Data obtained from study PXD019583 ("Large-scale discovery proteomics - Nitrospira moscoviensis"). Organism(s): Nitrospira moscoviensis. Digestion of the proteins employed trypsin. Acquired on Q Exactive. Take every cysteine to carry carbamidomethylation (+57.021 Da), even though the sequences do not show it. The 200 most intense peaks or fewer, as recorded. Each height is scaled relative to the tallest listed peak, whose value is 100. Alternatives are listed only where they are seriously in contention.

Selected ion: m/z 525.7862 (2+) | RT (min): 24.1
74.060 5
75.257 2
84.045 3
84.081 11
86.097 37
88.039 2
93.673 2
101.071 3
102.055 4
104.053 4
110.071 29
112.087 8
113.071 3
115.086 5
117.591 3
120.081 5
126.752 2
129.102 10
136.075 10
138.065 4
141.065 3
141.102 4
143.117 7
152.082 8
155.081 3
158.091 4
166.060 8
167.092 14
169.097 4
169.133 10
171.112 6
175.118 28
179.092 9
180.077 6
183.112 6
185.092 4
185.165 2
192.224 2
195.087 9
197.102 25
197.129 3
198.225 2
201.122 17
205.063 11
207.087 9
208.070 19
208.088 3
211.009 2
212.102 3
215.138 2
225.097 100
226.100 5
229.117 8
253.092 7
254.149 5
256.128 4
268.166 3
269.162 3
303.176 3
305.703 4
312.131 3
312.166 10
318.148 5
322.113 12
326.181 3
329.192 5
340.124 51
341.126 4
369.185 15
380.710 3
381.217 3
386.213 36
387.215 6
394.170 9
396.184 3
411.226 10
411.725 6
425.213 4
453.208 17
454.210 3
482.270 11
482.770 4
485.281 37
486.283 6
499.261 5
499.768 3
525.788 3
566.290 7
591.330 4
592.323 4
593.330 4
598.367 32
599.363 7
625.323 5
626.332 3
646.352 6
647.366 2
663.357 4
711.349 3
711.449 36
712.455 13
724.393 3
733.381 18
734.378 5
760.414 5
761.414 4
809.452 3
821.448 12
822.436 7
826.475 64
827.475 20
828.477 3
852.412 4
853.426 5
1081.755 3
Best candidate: SHDLLVGPGR [99%]
Modifications: none
Molecular formula: C45H75N15O14
Calculated mass: 1049.5618 Da
Intensity explained: 64%
Source protein: Dihydroxy-acid dehydratase (ilvD, A0A0K2GGT9)
Residues: 9-18
Measured neutral mass: 1049.558 Da
Marked peaks: 225.097 = b2; 826.475 = y8; 340.124 = b3; 485.281 = y5; 86.097 = Imm-L/I; 386.213 = y4; 711.449 = y7; 598.367 = y6; 110.071 = Imm-H; 175.118 = y1; 197.102 = a2; 827.475 = y8 M+1; 201.122 = int. DL-CO; 453.208 = b4; 369.185 = y4-NH3; 712.455 = y7 M+1; 322.113 = b3-H2O; 482.270 = y9^2+; 312.166 = y3-NH3; 207.087 = b2-H2O; 229.117 = int. DL; 112.087 = Imm-R-NH3; 253.092 = int. HD; 566.290 = b5; 486.283 = y5 M+1; 387.215 = y4 M+1; 329.192 = y3; 254.149 = int. VGP; 226.100 = b2 M+1; 482.770 = y9^2+ M+1; 341.126 = b3 M+1; 158.091 = y1-NH3; 425.213 = a4; 828.477 = y8 M+2; 454.210 = b4 M+1; 155.081 = int. GP; 809.452 = y8-NH3; 525.788 = precursor^2+; 212.102 = int. GPG; 312.131 = a3; 88.039 = Imm-D